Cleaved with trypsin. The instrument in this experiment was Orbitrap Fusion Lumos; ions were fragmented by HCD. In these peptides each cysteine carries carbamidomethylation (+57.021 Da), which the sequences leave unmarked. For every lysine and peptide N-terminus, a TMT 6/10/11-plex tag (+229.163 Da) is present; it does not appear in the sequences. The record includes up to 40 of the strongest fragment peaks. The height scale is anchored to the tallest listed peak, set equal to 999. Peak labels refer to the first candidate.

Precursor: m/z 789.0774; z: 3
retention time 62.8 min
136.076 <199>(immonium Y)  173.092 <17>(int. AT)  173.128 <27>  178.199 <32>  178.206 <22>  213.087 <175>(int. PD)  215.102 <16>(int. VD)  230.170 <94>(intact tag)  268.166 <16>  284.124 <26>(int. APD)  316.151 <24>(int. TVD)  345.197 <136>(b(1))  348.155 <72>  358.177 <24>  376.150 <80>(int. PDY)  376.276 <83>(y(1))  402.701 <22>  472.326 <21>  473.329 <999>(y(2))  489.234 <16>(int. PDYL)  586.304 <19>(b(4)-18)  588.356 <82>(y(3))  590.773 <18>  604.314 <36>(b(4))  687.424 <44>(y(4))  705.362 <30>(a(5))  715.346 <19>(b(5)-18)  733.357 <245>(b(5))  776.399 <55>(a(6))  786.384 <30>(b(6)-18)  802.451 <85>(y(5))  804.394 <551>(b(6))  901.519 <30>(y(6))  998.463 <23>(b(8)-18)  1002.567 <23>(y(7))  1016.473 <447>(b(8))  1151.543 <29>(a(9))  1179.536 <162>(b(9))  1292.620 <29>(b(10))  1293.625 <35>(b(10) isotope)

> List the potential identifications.
- N(deam)TGTEAPDYLATVDVDPK (prob. 99%)

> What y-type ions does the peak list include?
y1, y2, y3, y4, y5, y6 and y7.

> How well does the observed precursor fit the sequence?
The calculated m/z is 789.0774, so the error is +0.1 ppm.